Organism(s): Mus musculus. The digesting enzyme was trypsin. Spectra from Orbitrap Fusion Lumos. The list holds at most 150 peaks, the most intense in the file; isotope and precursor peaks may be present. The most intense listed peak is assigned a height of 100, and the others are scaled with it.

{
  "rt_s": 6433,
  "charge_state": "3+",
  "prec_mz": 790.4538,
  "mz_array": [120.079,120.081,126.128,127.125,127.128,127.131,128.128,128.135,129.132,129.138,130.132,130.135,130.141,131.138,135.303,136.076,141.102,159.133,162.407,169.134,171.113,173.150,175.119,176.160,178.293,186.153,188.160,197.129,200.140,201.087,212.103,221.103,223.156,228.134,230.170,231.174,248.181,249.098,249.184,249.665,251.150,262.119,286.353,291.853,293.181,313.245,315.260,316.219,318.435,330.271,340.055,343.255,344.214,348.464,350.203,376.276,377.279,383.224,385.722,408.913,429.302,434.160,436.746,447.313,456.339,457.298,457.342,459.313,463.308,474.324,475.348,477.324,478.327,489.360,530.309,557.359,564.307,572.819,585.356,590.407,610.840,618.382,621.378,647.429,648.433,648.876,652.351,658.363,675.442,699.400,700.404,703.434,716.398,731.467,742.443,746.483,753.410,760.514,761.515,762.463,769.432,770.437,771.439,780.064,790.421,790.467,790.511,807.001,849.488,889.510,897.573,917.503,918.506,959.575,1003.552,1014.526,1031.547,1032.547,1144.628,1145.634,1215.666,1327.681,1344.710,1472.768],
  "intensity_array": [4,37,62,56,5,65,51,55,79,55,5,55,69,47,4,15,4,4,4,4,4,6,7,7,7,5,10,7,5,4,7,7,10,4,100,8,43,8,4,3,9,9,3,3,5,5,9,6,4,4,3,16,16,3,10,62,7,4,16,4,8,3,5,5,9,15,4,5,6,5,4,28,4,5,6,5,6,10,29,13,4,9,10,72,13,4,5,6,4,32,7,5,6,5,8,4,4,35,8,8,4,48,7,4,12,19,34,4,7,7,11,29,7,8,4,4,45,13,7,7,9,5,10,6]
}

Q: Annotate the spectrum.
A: 230.170 [cleaved tag], 129.132 [tag reporter], 647.429 [y4], 130.141 [tag reporter], 127.131 [tag reporter], 126.128 [tag reporter], 376.276 [y1], 127.125 [tag reporter], 130.135 [tag reporter], 128.135 [tag reporter], 129.138 [tag reporter], 128.128 [tag reporter], 770.437 [b5], 131.138 [tag reporter], 1031.547 [b7], 120.081 [imm. F], 760.514 [y5], 699.400 [b4], 585.356 [b3], 917.503 [b6], 477.324 [y2], 344.214 [b1], 457.298 [b2], 1032.547 [b7 13C], 648.433 [y4 13C], 590.407 [y3], 897.573 [y6], 223.156 [int HL-CO], 1344.710 [b10], 1215.666 [b9], 251.150 [int HL], 262.119 [int FN], 742.443 [a5], 231.174 [cleaved tag 13C], 429.302 [a2], 761.515 [y5 13C], 771.439 [b5 13C], 700.404 [b4 13C], 889.510 [a6], 1145.634 [b8 13C], 918.506 [b6 13C], 377.279 [y1 13C], 1144.628 [b8], 316.219 [a1], 1472.768 [b11], 127.128 [tag reporter], 557.359 [a3], 1327.681 [b10-NH3], 200.140 [int NL-CO], 130.132 [tag reporter], 459.313 [y2-H2O], 478.327 [y2 13C], 228.134 [int NL], 1014.526 [b7-NH3], 753.410 [b5-NH3], 171.113 [int LG], 1003.552 [a7], 201.087 [int AE]

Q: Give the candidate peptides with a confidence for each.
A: [+229.1629]-NLQNAFNLAEQHLGLTK[+229.1629] (99%)

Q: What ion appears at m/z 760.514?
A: Ion y5 is the peak at m/z 760.514: the last 5 residues (LGLTK), charge 1+.

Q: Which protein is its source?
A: Spectrin beta chain, non-erythrocytic 1 (Sptbn1, Q62261), residues 233 to 249.

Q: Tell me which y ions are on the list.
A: y1, y2, y3, y4, y5 and y6.

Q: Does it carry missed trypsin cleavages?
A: Missed sites: 0.